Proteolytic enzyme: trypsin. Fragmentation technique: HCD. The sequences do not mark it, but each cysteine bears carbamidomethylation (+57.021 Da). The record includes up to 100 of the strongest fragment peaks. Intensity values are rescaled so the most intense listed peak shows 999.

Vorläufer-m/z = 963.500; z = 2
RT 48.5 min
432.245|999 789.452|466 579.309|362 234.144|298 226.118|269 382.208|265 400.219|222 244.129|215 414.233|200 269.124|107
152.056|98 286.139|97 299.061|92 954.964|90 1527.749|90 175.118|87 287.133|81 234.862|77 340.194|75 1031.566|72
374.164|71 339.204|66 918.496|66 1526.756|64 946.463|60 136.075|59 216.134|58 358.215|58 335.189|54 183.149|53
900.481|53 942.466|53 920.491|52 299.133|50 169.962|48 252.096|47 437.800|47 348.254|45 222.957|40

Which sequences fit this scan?
1. (carb)-DKISSSSFIEPIFPTSK: 99%

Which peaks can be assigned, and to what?
216.134 y2-H2O, 234.144 y2, 269.124 b2-H2O, 286.139 int PTS, 287.133 b2, 335.189 y3, 382.208 b3-H2O, 400.219 b3, 414.233 y4-H2O, 432.245 y4, 579.309 y5, 789.452 y7, 900.481 y8-H2O, 918.496 y8, 954.964 precursor-NH3²⁺, 1031.566 y9, 1526.756 y14, 1527.749 y14 iso1

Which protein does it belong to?
Protein O-mannosyl-transferase TMTC3 (TMTC3, Q6ZXV5), residues 817 to 833.

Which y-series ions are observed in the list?
y2, y3, y4, y5, y7, y8, y9 and y14.